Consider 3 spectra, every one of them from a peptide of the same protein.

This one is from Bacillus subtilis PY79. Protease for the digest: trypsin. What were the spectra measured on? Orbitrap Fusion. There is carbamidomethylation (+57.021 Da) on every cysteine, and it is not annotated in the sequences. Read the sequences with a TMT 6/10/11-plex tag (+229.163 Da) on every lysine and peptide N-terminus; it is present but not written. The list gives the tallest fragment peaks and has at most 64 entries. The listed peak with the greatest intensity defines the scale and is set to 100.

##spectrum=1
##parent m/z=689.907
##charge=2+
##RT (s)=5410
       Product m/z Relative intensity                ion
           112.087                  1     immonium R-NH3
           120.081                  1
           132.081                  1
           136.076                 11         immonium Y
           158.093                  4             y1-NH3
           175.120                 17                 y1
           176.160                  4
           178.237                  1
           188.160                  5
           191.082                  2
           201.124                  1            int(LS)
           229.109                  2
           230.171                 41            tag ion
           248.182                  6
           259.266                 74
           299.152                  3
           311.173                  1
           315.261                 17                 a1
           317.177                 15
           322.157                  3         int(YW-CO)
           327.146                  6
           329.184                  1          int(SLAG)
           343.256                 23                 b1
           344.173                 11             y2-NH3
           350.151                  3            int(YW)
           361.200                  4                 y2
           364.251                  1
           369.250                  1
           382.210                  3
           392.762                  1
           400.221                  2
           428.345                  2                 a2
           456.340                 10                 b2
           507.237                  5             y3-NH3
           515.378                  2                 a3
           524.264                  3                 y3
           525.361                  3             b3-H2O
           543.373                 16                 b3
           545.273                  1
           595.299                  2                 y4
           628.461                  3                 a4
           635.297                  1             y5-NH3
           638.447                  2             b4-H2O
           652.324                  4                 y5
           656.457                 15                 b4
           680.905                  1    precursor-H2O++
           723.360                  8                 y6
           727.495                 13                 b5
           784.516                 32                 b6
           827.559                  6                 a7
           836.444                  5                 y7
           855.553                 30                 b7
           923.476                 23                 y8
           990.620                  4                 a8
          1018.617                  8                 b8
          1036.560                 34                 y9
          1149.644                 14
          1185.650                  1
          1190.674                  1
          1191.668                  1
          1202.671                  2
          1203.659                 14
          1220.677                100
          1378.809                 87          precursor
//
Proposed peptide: LLSLAGAYWR (very high)

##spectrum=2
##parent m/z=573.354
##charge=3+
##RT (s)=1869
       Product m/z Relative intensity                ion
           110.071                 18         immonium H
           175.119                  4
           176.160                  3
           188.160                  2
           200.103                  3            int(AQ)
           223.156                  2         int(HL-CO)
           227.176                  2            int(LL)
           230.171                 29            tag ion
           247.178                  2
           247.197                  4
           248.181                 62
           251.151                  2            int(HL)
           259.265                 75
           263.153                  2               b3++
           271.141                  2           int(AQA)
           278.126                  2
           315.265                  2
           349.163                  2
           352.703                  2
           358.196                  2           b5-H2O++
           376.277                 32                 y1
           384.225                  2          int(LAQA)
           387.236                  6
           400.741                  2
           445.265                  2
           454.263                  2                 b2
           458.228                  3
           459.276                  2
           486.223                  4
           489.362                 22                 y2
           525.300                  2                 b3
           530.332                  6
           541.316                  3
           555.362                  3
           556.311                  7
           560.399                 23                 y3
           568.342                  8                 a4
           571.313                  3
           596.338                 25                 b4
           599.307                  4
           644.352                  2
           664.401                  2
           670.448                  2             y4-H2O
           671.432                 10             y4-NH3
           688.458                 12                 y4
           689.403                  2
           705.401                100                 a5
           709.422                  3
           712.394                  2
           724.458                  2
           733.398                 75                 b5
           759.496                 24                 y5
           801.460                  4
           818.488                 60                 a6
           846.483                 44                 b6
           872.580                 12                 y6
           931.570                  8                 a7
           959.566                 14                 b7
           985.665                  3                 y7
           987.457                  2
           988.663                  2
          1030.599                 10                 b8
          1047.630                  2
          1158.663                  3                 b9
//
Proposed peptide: HSAAHLLAQAIK (very high)

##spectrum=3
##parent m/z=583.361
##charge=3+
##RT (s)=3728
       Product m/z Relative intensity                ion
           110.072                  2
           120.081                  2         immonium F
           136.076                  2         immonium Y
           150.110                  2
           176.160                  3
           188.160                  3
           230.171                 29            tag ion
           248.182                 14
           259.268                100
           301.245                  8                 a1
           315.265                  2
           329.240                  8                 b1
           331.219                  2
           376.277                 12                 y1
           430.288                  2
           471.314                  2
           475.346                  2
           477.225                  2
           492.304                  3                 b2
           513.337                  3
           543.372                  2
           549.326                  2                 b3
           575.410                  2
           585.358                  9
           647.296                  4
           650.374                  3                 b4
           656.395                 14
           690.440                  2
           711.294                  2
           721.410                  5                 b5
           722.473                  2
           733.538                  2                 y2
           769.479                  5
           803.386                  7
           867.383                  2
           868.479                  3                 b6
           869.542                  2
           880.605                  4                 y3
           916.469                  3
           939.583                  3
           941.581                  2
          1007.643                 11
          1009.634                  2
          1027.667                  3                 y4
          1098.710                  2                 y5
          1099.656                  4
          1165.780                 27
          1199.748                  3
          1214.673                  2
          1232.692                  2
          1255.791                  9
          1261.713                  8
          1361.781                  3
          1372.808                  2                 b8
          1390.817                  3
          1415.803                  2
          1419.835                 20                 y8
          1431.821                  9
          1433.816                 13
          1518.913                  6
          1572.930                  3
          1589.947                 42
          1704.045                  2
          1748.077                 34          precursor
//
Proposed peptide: VYGTAFFKK (very high)
Probable co-eluting peptide: LGANAILGVSM[Oxidation]ACAR (3+), giving b3 (471.314); y4 (477.225); b4 (585.358); b5 (656.395); y6 (711.294); b6 (769.479); y8 (867.383); b8 (939.583)

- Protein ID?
  Threonine--tRNA ligase 1 (thrS, P18255).

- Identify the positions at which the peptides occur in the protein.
  HSAAHLLAQAIK (76-87), LLSLAGAYWR (200-209), VYGTAFFKK (220-228).

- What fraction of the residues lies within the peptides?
  Covered: 31 of 643 residues = 5%.